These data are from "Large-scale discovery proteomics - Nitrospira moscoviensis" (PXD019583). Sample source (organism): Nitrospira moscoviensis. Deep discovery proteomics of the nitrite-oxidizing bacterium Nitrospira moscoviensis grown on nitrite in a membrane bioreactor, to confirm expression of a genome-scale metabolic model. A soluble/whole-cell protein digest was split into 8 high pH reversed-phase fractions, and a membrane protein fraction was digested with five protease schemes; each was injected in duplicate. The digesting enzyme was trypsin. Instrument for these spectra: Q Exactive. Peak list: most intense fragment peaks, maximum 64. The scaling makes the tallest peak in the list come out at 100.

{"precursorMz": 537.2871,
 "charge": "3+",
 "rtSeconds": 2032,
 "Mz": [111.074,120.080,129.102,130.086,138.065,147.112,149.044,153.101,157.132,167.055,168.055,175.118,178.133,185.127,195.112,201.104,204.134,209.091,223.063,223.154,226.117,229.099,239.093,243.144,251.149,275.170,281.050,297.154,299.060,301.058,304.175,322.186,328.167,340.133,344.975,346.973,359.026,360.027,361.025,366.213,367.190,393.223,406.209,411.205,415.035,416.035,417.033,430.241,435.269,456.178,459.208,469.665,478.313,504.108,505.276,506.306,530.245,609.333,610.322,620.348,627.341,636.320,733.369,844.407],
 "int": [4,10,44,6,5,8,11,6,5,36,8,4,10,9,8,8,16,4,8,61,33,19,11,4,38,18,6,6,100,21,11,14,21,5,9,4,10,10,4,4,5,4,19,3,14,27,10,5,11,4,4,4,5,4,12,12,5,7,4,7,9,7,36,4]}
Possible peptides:
1) HIALANKEPMVMAGK	firm, 99%
Molecular formula: C70H120N20O19S2 | Precursor mass error: -5.3 ppm | Bonds covered: 12 of 14 | Order not shown by the fragments: H1-I2, K7-E8
Fragment assignments: 129.10 = y1-H2O, 130.09 = y1-NH3, 147.11 = y1, 204.13 = y2, 223.15 = a2, 251.15 = b2, 275.17 = y3, 304.18 = b3-H2O, 322.19 = b3, 328.17 = PMV internal, 366.21 = b7-NH3(2+), 367.19 = y7(2+), 406.21 = y4, 430.24 = b8-H2O(2+), 435.27 = b4, 459.21 = PMVM internal, 478.31 = a5, 505.28 = y5, 506.31 = b5, 530.25 = PMVMA internal, 620.35 = b6, 636.32 = y6, 733.37 = y7, 844.41 = y8-H2O